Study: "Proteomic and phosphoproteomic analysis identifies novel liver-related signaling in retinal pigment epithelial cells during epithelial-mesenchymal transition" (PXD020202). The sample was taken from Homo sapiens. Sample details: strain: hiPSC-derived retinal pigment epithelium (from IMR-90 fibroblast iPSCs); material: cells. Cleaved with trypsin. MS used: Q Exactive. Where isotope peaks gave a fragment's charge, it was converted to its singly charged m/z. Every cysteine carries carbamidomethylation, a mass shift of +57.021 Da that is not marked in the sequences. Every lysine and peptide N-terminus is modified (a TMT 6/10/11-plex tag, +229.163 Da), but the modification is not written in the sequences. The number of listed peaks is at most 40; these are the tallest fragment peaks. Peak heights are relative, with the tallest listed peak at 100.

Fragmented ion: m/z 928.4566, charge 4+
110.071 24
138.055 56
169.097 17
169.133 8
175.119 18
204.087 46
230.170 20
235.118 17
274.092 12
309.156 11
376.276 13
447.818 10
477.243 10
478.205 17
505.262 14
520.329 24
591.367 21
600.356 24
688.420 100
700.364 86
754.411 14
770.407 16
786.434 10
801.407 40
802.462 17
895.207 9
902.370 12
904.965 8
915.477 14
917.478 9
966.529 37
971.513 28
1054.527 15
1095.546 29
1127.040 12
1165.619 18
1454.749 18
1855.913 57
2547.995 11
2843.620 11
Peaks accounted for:
376.276	y(1)
520.329	y(3)
591.367	y(4)
688.420	y(5)
802.462	y(6)
1165.619	y(9)
600.356	b(3)
786.434	b(4)
915.477	b(5)
478.205	PHEN internal
110.071	imm. H
230.170	tag ion
Ranking: {"EIQWES[Phospho]LTTSAAEGAHPSPLMPHENPASGK": 0.40, "EIQWESLTTSAAEGAHPS[Phospho]PLMPHENPASGK": 0.30, "EIQWESLTTS[Phospho]AAEGAHPSPLMPHENPASGK": 0.10, "EIQWESLTT[Phospho]SAAEGAHPSPLMPHENPASGK": 0.05}
The fragments leave the site open.
Protein match: G-protein coupled receptor 143 (GPR143, P51810)
Residues: 326-355